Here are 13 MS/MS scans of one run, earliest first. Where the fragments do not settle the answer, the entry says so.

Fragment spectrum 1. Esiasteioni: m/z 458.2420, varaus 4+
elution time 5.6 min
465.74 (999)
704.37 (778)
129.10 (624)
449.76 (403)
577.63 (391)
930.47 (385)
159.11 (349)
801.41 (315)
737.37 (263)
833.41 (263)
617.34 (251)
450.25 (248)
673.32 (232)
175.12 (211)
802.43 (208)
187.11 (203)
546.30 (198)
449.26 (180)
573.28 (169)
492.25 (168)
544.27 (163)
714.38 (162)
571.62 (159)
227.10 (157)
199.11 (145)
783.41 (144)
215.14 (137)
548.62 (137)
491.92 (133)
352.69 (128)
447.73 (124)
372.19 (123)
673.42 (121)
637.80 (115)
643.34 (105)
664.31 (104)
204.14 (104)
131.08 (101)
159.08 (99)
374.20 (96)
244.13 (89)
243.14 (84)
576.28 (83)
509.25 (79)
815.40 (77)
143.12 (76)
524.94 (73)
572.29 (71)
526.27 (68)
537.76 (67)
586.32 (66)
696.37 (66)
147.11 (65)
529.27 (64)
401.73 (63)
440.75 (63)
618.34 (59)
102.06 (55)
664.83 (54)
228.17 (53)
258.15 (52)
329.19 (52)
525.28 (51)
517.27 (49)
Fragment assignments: 147.11 y1; 204.14 y2; 546.30 y5; 617.34 y6; 704.37 y7; 352.69 y7++; 833.41 y8; 930.47 y9; 465.74 y9++; 509.25 y10++; 537.76 y11++; 573.28 y12++; 637.80 y13++; 673.32 y14++; 737.37 y15++; 491.92 y15+++; 524.94 y16+++; 548.62 y17+++; 577.63 y18+++; 187.11 b2; 258.15 b3; 129.10 y1-H2O; 529.27 y5-NH3; 815.40 y8-H2O; 664.31 y14-H2O++; 159.11 a2; 131.08 int. SA-CO; 159.08 int. SA; 199.11 int. PE-CO; 227.10 int. PE; 228.17 int. VK; 329.19 int. KAE; 102.06 imm E; 492.25 y15+++ isotope
First choice: VSAVKAEAGSPESAGREGK, probability 0.99

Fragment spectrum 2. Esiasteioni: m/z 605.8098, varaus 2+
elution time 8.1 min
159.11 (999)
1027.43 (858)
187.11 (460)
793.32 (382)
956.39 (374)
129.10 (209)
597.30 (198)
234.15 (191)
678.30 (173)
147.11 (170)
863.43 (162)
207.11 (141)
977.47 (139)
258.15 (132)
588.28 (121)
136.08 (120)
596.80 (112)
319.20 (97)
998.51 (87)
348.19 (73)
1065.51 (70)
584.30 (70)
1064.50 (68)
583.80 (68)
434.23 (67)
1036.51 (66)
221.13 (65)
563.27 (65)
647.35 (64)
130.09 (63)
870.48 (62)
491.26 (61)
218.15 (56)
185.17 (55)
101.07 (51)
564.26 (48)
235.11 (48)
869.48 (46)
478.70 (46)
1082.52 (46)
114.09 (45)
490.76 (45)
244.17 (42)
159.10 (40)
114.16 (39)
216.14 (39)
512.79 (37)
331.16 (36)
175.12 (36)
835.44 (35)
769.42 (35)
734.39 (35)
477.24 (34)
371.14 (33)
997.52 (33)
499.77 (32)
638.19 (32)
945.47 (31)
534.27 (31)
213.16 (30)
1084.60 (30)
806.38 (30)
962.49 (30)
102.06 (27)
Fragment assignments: 147.11 y1; 234.15 y2; 348.19 y3; 477.24 y4; 564.26 y5; 806.38 y7; 962.49 y8; 534.27 b4; 647.35 b5; 734.39 b6; 863.43 b7; 977.47 b8; 1064.50 b9; 129.10 y1-H2O; 130.09 y1-NH3; 216.14 y2-H2O; 331.16 y3-NH3; 945.47 y8-NH3; 221.13 a2; 1036.51 a9; 596.80 p-H2O++; 597.30 p-NH3++; 102.06 imm E; 1065.51 b9 isotope
First choice: TFREISENSK, probability 0.99

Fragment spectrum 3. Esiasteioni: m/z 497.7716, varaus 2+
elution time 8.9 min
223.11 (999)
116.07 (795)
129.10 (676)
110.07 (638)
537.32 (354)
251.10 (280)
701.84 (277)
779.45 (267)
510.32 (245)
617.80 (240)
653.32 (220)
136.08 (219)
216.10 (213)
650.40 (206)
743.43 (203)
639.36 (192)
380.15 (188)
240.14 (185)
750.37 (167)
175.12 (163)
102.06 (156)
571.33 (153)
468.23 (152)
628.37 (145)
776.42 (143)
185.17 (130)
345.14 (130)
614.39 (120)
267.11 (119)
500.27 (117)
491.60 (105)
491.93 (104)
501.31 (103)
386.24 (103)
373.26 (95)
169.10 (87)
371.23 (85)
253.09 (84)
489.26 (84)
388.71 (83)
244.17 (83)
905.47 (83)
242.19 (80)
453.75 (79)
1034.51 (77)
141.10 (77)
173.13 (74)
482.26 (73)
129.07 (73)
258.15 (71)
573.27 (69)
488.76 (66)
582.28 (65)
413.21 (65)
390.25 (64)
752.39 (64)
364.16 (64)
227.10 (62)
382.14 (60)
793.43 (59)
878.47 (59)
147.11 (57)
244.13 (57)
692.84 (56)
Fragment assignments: 147.11 y1; 390.25 y3; 537.32 y4; 650.40 y5; 779.45 y6; 216.10 b2; 345.14 b3; 129.10 y1-H2O; 488.76 p-H2O++; 489.26 p-NH3++; 102.06 imm E
First choice: TNEIFSRK, probability 0.90
Likely interfering peptide: SYELKEKP (2+, m/z 497.27): 116.07 y1; 244.17 y2; 251.10 b2; 380.15 b3; 501.31 y4; 614.39 y5; 743.43 y6; 750.37 b6; 878.47 b7

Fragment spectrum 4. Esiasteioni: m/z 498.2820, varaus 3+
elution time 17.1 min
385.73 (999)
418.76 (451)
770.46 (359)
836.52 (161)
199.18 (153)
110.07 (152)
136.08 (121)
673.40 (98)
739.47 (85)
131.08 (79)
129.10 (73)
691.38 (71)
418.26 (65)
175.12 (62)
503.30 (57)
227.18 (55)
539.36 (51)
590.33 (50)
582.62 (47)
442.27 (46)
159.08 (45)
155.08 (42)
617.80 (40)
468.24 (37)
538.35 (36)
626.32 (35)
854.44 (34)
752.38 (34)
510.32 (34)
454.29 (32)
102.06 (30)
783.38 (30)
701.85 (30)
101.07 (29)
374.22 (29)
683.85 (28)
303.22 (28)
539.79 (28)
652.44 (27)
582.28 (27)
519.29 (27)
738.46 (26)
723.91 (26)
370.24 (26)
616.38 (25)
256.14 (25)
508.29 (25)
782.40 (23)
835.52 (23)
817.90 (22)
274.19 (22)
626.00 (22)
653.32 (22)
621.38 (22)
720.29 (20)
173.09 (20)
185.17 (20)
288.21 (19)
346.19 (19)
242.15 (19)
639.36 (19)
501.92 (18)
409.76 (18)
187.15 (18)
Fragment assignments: 590.33 y6; 691.38 y7; 346.19 y7++; 854.44 y8; 129.10 y1-H2O; 539.79 y10-NH3++; 508.29 b5-H2O; 621.38 b6-H2O; 101.07 a1; 136.08 imm Y
First choice: QGLVQLYTGNSKGK, probability 0.60; else anything else, probability 0.40

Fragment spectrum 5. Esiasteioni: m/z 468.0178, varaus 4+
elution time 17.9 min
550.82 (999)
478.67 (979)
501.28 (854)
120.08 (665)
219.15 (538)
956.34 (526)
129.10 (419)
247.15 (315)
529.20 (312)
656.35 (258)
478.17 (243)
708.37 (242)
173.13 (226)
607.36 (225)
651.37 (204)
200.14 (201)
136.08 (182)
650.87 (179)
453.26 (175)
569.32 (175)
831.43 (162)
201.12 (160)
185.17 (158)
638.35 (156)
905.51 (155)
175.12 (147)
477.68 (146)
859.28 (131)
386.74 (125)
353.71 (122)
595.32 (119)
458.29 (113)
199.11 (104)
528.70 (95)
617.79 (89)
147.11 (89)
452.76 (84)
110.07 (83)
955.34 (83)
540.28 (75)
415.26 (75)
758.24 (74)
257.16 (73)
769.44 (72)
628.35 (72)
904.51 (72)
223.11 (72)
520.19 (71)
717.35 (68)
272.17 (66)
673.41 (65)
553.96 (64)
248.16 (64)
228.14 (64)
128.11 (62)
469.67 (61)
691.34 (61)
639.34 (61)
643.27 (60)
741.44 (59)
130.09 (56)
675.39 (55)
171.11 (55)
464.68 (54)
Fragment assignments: 175.12 y1; 673.41 y7; 415.26 y8++; 501.28 y10++; 550.82 y11++; 607.36 y12++; 650.87 y13++; 569.32 b5; 656.35 b6; 769.44 b7; 638.35 b6-H2O; 228.14 int. GAV; 651.37 y13++ isotope
First choice: RLNGQSLVGDRLSGAVAR, probability 0.90

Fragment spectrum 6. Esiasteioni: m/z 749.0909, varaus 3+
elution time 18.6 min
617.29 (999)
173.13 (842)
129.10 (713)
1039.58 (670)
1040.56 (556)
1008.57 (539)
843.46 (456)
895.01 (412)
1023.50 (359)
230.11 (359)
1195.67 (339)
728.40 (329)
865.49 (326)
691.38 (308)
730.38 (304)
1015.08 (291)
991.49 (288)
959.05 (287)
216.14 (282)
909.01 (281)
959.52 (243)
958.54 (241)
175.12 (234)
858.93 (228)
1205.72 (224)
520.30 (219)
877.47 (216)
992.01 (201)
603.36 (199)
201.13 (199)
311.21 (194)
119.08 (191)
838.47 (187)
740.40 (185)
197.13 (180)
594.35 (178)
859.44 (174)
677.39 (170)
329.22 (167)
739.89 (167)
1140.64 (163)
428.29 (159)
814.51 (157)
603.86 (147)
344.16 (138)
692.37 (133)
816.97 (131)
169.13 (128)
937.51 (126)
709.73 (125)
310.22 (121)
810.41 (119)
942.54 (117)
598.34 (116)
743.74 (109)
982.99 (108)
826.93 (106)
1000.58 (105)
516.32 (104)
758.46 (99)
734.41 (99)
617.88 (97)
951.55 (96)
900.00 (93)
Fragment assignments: 175.12 y1; 516.32 y4; 728.40 y6; 1195.67 y10; 598.34 y10++; 838.47 y14++; 895.01 y15++; 951.55 y16++; 1008.57 y17++; 230.11 b2; 344.16 b3; 942.54 y16-H2O++
First choice: TQNIINTHKPEKLPDEVLR, probability 0.90

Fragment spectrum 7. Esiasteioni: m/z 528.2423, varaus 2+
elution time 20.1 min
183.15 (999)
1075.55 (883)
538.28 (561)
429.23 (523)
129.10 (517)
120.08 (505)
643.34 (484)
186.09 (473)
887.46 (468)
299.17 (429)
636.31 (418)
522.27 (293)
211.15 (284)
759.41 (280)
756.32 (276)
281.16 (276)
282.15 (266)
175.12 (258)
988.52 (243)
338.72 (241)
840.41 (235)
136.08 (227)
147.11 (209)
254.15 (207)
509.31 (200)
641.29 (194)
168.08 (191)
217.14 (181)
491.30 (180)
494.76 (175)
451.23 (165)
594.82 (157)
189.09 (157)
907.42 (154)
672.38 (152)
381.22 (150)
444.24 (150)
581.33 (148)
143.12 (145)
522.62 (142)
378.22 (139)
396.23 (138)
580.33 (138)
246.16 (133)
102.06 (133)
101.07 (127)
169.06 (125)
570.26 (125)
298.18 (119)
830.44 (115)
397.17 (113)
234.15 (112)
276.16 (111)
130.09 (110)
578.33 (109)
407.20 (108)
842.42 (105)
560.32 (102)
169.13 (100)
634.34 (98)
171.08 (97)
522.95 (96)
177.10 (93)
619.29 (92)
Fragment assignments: 147.11 y1; 276.16 y2; 407.20 y3; 570.26 y4; 641.29 y5; 756.32 y6; 129.10 y1-H2O; 130.09 y1-NH3; 169.06 b2-H2O; 282.15 b3-H2O; 397.17 b4-H2O; 102.06 a1; 136.08 imm Y
First choice: EGLDAYMEK, probability 0.90
Likely interfering peptide: QGIPISTGASYKFSK (3+, m/z 528.62): 186.09 b2; 234.15 y2; 299.17 b3; 509.31 b5; 672.38 y5; 759.41 y6; 830.44 y7; 887.46 y8; 988.52 y9; 1075.55 b11

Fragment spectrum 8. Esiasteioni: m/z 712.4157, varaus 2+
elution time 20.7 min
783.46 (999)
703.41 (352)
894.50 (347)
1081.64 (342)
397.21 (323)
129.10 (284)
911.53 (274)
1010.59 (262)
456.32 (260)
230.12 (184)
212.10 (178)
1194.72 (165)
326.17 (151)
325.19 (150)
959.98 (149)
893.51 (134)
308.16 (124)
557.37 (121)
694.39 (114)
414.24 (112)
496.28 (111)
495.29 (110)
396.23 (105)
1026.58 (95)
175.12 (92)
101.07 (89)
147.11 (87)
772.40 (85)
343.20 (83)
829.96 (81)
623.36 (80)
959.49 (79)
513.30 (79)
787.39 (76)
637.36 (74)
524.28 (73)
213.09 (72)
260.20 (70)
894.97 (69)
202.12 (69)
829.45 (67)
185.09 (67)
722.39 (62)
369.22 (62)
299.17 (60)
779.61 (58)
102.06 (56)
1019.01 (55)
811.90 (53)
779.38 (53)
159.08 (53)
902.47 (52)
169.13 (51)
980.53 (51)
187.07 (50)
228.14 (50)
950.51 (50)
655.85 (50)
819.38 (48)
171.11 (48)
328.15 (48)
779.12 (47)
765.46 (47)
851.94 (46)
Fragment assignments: 147.11 y1; 260.20 y2; 456.32 y4; 557.37 y5; 783.46 y7; 911.53 y8; 1010.59 y9; 1081.64 y10; 1194.72 y11; 230.12 b2; 343.20 b3; 414.24 b4; 513.30 b5; 129.10 y1-H2O; 765.46 y7-H2O; 893.51 y8-H2O; 894.50 y8-NH3; 212.10 b2-H2O; 213.09 b2-NH3; 325.19 b3-H2O; 326.17 b3-NH3; 396.23 b4-H2O; 397.21 b4-NH3; 495.29 b5-H2O; 496.28 b5-NH3; 623.36 b6-H2O; 950.51 b9-H2O; 101.07 a1; 202.12 a2; 703.41 p-H2O++; 171.11 int. AV; 228.14 int. VQ; 299.17 int. AVQ; 328.15 int. PET; 524.28 int. PETPV; 637.36 int. PETPVL; 102.06 imm E
First choice: QTIAVQPETPVLK, probability 0.99

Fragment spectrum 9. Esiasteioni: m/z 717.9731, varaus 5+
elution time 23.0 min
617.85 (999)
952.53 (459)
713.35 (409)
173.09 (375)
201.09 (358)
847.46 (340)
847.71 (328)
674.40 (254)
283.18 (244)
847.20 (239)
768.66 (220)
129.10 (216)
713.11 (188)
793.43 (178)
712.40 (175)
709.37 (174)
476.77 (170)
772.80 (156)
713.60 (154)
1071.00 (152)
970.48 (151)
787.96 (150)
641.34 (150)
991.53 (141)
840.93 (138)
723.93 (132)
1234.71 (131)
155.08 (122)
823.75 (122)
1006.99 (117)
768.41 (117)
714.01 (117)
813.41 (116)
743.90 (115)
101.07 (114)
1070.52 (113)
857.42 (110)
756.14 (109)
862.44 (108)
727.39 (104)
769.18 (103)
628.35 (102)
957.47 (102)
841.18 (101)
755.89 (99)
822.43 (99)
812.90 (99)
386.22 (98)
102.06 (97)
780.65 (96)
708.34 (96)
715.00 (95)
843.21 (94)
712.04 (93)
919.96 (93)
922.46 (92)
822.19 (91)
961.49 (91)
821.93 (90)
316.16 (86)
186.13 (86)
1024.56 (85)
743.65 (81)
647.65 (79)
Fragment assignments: 386.22 y4; 628.35 y6; 952.53 y9; 476.77 y9++; 1234.71 y12; 617.85 y12++; 674.40 y13++; 723.93 y14++; 787.96 y15++; 201.09 b2; 1070.52 b19++; 714.01 b19+++; 173.09 a2; 283.18 int. PGK; 316.16 int. TDV; 101.07 imm Q; 102.06 imm E
First choice: AETDVVTISHHHFDHDAVQVLPGKPQVIEGPGR, probability 0.90

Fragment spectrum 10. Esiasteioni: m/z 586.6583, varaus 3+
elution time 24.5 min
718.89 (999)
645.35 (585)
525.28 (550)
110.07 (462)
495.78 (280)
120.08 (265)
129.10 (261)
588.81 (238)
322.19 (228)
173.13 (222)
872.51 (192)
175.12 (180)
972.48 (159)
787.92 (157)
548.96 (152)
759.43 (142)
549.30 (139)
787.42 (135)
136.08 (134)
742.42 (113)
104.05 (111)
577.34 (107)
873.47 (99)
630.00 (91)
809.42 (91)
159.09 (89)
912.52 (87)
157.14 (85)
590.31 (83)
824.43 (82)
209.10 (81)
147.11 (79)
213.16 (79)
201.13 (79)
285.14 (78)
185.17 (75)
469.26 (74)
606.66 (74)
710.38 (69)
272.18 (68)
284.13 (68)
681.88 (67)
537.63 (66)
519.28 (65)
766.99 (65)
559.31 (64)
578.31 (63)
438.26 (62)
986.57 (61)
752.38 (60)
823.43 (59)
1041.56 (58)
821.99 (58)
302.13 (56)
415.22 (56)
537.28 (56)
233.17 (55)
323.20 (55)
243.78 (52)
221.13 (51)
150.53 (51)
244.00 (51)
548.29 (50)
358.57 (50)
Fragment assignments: 175.12 y1; 495.78 y8++; 588.81 y10++; 645.35 y11++; 718.89 y12++; 787.42 y13++; 525.28 y13+++; 548.96 y14+++; 322.19 b3; 469.26 b4; 710.38 y12-NH3++; 157.14 a2; 209.10 int. AH; 285.14 int. HF; 110.07 imm H; 120.08 imm F; 787.92 y13++ isotope
First choice: LAHFIGEFRQEALAR, probability 0.90

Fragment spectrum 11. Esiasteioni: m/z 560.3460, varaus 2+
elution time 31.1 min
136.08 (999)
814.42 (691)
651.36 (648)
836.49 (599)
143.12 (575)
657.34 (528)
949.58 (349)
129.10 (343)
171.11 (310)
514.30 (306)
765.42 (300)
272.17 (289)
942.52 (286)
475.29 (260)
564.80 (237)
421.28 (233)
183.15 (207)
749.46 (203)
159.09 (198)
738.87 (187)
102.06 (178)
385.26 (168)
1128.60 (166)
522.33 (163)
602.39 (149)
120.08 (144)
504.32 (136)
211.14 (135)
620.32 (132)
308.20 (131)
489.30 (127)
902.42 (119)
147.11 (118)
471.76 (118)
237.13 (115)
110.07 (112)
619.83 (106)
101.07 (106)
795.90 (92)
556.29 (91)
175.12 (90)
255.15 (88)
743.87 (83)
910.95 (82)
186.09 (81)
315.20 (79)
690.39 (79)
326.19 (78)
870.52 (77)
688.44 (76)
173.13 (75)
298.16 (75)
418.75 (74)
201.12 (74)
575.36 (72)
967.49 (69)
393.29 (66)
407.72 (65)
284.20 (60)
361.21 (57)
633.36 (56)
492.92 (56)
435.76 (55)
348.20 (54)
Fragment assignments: 147.11 y1; 361.21 y3; 489.30 y4; 602.39 y5; 749.46 y6; 836.49 y7; 418.75 y7++; 949.58 y8; 475.29 y8++; 171.11 b2; 284.20 b3; 129.10 y1-H2O; 143.12 a2; 348.20 int. LSF; 120.08 imm F
First choice: GILSFLKVDK, probability 0.99

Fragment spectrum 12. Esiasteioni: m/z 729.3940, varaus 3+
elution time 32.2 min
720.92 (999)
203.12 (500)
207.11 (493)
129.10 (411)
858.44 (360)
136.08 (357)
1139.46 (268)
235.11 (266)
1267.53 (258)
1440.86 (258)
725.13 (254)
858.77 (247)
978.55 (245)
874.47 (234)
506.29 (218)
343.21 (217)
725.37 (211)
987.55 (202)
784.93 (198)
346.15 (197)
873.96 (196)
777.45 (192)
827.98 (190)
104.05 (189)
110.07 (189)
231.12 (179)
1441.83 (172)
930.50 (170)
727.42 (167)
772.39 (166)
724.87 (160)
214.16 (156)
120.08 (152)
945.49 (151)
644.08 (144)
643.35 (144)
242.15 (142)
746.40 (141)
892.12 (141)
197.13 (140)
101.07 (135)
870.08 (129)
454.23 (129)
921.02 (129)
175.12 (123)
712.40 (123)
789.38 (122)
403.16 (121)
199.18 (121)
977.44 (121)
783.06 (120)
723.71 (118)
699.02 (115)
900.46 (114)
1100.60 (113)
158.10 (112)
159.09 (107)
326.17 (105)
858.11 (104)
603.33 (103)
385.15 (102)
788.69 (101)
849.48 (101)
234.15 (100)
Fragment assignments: 234.15 y2; 720.92 y14++; 777.45 y15++; 827.98 y16++; 921.02 y17++; 978.55 y18++; 231.12 b2; 346.15 b3; 129.10 y1-H2O; 712.40 y14-NH3++; 203.12 a2; 723.71 p-NH3+++; 385.15 int. DWT-H2O; 403.16 int. DWT; 454.23 int. PGEAV; 104.05 imm M; 159.09 imm W
First choice: MVDWTIPGEAVILGRAKDSK, probability 0.90
Likely interfering peptide: QLTPEMAFHLGQAGAYVLSKEHPHPR (4+, m/z 729.38): 175.12 y1; 242.15 b2; 506.29 y4; 643.35 y5; 772.39 y6; 1100.60 y9

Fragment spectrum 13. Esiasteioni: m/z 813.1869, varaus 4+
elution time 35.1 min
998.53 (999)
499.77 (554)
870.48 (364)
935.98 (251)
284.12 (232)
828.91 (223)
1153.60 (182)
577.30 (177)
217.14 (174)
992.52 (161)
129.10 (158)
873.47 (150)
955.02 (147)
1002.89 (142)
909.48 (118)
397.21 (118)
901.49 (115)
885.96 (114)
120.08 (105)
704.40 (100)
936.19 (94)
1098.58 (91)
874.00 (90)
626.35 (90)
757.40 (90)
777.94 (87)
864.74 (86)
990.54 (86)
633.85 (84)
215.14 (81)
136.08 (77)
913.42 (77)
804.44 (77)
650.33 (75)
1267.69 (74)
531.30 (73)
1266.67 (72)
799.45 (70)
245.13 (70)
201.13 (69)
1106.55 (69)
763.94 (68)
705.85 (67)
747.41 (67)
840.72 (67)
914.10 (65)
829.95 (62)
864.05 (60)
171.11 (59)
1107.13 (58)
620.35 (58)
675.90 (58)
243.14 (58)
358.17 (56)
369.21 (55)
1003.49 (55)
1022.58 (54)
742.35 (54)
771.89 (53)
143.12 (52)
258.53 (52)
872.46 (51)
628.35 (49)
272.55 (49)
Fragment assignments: 804.44 y7; 901.49 y8; 998.53 y9; 499.77 y9++; 650.33 y12++; 828.91 y15++; 935.98 y17++; 992.52 y18++; 1106.55 y20++; 245.13 b2; 531.30 b5; 628.35 b6; 757.40 b7; 870.48 b8; 1153.60 b11; 577.30 b11++; 1266.67 b12; 633.85 b12++; 705.85 y13-H2O++; 217.14 a2; 201.13 int. IS; 215.14 int. IT; 243.14 int. EI; 284.12 int. PAD; 397.21 int. IPAD
First choice: MISKAPEIPADIITLDLEDSVPPAEKETAR, probability 0.90

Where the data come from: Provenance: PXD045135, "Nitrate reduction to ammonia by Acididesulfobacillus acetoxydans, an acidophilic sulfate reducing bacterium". This one is from Acididesulfobacillus acetoxydans. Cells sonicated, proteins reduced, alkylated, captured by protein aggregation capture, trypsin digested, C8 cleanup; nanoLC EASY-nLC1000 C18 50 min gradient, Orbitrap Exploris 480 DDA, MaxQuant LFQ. Experimental condition: strain: DSM 29876; material: cells; medium: anoxic basal medium with glycerol and yeast extract; time: mid-exponential phase; treatment: sulfate as electron acceptor (20 mM sulfate). Digest: trypsin. Recorded with HCD fragmentation (instrument: Orbitrap Exploris 480).